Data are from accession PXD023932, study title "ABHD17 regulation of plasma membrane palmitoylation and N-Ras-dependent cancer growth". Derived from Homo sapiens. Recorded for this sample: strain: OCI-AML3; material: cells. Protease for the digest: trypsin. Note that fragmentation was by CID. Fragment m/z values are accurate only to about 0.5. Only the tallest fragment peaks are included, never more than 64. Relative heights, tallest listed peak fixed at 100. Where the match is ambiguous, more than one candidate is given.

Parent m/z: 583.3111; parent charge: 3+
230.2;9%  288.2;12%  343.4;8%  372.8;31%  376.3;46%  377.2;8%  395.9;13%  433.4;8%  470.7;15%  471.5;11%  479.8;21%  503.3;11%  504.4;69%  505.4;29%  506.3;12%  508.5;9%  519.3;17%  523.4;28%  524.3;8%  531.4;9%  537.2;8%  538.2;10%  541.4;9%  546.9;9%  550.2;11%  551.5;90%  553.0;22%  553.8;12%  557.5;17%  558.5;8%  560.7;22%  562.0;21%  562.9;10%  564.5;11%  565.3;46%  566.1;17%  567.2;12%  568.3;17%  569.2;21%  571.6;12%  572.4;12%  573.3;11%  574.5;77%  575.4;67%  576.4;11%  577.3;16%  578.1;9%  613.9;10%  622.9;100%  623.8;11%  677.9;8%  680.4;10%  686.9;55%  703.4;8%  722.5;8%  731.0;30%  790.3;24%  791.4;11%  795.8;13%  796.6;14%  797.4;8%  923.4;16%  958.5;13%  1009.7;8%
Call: MRPGVAC[+57.0215]SVSQAQK[+229.1629]
Confidence in the match: 99%
Calculated monoisotopic mass: 1746.9072 Da
Precursor error: +2.4 ppm
Intensity explained: 39%
Cleavages seen: 7 of 13
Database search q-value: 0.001
From protein: Large ribosomal subunit protein uL6 (RPL9, P32969)
Location: 128-141
Organism: Homo sapiens
Fragment ions: 376.3 -> y1, 504.4 -> y2, 703.4 -> y4, 790.3 -> y5, 395.9 -> y5++, 569.2 -> y8++, 731.0 -> y12++, 288.2 -> b2, 541.4 -> b5, 958.5 -> b9, 622.9 -> b12++, 686.9 -> b13++, 677.9 -> b13-H2O++, 479.8 -> b9++ or y7-H2O++, 523.4 -> b10++ or b5-H2O, 377.2 -> y1 13C, 505.4 -> y2 13C, 791.4 -> y5 13C